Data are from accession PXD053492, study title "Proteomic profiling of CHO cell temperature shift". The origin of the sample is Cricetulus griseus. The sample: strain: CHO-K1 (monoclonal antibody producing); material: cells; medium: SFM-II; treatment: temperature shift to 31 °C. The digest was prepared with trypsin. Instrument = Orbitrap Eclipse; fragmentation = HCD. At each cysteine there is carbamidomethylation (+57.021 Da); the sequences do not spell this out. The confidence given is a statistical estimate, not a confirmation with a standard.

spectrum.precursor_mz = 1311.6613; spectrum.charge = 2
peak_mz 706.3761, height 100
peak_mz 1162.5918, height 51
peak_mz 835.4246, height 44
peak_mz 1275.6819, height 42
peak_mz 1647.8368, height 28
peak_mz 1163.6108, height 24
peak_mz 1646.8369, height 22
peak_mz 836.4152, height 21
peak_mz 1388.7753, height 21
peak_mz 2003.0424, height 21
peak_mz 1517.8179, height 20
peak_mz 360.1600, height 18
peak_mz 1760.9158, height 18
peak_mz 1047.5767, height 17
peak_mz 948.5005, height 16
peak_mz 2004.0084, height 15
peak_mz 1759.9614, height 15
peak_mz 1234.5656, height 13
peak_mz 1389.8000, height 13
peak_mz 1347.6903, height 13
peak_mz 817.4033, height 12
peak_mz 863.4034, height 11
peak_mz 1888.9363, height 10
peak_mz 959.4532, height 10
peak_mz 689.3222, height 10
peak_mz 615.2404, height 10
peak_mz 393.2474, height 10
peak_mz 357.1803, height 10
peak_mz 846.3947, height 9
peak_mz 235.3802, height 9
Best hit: EVMFLNELEEILDVIEPSEFVK
Posterior probability: 99%
PTMs: none
Elemental formula: C120H188N24O39S
Mass error: -4.0 ppm
Matched intensity: 76%
Bonds covered: 13 of 21
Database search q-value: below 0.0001
Precursor neutral mass: 2621.308 Da
Order taken from the database: E1-M3, F4-L5, N6-E7, P17-E19, F20-K22
Explained peaks: int(LNE) (357.18) | b3 (360.16) | y3 (393.25) | y6 (706.38) | y7-18 (817.40) | y7 (835.42) | b7 (863.40) | y8 (948.50) | b8-17 (959.45) | y9 (1047.58) | y10 (1162.59) | b10 (1234.57) | y11 (1275.68) | y12 (1388.78) | y13 (1517.82) | y14 (1646.84) | y14 M+1 (1647.84) | y15 (1759.96) | y17 (2003.04)